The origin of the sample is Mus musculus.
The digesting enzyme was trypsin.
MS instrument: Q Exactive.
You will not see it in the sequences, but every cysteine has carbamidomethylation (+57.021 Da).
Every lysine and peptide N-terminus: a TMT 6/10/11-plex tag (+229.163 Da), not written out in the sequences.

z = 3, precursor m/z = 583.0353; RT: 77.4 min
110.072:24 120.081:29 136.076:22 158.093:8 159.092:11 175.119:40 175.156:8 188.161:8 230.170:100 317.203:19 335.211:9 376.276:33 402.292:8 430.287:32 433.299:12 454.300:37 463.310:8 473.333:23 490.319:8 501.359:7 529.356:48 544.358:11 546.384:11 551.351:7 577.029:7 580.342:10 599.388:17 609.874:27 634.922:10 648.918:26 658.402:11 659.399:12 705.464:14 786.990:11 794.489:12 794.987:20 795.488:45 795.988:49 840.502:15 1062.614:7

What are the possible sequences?
SLVPVDKVIYR
Confidence: 99%
Not ruled out: n/a

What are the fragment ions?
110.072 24 n/a
120.081 29 n/a
136.076 22 imm(Y)
158.093 8 y1-NH3
159.092 11 n/a
175.119 40 y1
175.156 8 n/a
188.161 8 n/a
230.170 100 tag ion
317.203 19 b1
335.211 9 n/a
376.276 33 n/a
402.292 8 a2
430.287 32 b2
433.299 12 n/a
454.300 37 y5^2+
463.310 8 n/a
473.333 23 n/a
490.319 8 n/a
501.359 7 a3
529.356 48 b3
544.358 11 n/a
546.384 11 n/a
551.351 7 n/a
577.029 7 precursor-H2O^3+
580.342 10 n/a
599.388 17 b7^2+
609.874 27 y8^2+
634.922 10 n/a
648.918 26 b8^2+
658.402 11 n/a
659.399 12 n/a
705.464 14 b9^2+
786.990 11 b10^2+
794.489 12 n/a
794.987 20 n/a
795.488 45 n/a
795.988 49 n/a
840.502 15 b6
1062.614 7 n/a

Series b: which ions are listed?
b1, b2, b3, b6, b7, b8, b9 and b10.

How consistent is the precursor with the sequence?
Against the calculated m/z of 583.0343, the error is +1.8 ppm.

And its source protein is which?
Component of Sp100-rs (Csprs, Q99388), residues 70 to 80; the same sequence is also encoded elsewhere (other genes: 3).